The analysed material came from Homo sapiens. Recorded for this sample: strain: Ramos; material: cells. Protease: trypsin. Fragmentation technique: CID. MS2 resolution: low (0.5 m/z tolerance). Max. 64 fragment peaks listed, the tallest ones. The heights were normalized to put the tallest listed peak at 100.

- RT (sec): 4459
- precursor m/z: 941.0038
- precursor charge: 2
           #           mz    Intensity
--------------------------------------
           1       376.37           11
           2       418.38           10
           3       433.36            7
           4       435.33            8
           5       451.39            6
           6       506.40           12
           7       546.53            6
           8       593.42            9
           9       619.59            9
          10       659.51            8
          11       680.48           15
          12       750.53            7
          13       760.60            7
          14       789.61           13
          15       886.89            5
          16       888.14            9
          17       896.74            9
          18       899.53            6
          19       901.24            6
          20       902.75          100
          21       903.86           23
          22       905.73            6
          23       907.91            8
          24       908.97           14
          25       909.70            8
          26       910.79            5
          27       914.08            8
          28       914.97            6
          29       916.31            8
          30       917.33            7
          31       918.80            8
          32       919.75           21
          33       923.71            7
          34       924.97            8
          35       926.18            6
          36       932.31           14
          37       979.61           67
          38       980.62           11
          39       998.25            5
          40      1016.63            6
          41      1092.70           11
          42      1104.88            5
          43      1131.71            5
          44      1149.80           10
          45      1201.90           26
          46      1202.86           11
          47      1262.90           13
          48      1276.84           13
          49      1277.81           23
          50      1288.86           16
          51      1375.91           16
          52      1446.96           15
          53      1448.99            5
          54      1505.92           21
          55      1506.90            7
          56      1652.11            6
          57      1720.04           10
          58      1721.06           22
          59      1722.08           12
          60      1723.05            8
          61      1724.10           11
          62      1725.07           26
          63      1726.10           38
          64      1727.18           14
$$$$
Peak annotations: 435.33 -> y(3), 506.40 -> y(4), 619.59 -> y(5), 789.61 -> y(7), 902.75 -> y(8), 1104.88 -> y(10), 1201.90 -> y(11), 1288.86 -> y(12), 1448.99 -> y(13), 1505.92 -> y(14), 376.37 -> b(1), 433.36 -> b(2), 593.42 -> b(3), 680.48 -> b(4), 979.61 -> b(7), 1092.70 -> b(8), 1149.80 -> b(9), 1262.90 -> b(10), 1375.91 -> b(11), 1446.96 -> b(12), 418.38 -> y(3)-NH3, 760.60 -> b(5)-NH3, 1131.71 -> b(9)-H2O, 932.31 -> precursor-H2O^2+, 903.86 -> y(8) isotope, 980.62 -> b(7) isotope, 1202.86 -> y(11) isotope, 1506.90 -> y(14) isotope
Peptide call: [TMTpro]-AGC[Carbamidomethyl]SPSDIGIIAPYR
ID confidence: 99%
Close rivals: n/a
Chemical formula: C76[13C]7H134N20[15N]2O25S
Calculated monoisotopic mass: 1879.9787 Da
Precursor mass error: +7.6 ppm
Bonds covered: 11 of 14
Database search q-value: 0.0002
Precursor neutral mass: 1879.993 Da